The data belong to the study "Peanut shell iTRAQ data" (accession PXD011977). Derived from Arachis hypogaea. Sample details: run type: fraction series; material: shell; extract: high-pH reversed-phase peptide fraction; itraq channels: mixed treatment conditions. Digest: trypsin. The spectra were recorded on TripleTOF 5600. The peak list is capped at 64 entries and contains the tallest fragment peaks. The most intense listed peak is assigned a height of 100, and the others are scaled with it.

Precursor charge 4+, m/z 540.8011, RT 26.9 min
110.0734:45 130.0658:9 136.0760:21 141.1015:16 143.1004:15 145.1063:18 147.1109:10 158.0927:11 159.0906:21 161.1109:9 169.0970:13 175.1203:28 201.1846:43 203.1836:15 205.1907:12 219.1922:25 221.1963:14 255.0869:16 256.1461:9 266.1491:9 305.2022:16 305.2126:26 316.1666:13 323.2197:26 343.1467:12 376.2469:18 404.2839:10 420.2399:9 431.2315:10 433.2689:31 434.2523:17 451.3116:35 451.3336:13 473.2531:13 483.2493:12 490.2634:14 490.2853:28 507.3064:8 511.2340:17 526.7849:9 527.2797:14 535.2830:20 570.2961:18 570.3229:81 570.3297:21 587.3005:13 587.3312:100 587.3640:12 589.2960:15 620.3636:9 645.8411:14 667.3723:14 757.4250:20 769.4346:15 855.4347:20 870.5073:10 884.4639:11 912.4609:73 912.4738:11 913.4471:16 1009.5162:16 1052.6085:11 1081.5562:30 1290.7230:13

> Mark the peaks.
175.1203: y1, 490.2853: y4, 587.3312: y5, 757.4250: y7, 870.5073: y8, 376.2469: b1, 433.2689: b2, 570.3297: b3, 667.3723: b4, 855.4347: b6, 912.4609: b7, 1009.5162: b8, 589.2960: b10 2+, 645.8411: b11 2+, 158.0927: y1-NH3, 473.2531: y4-NH3, 570.2961: y5-NH3, 884.4639: y18-NH3 2+, 266.1491: internal PAP, 511.2340: internal PMGGPA, 110.0734: immonium H, 305.2126: intact tag

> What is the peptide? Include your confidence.
* (itraq8)-AGHPMGGPAPIIAVPPAFR - secure

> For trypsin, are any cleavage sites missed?
None present.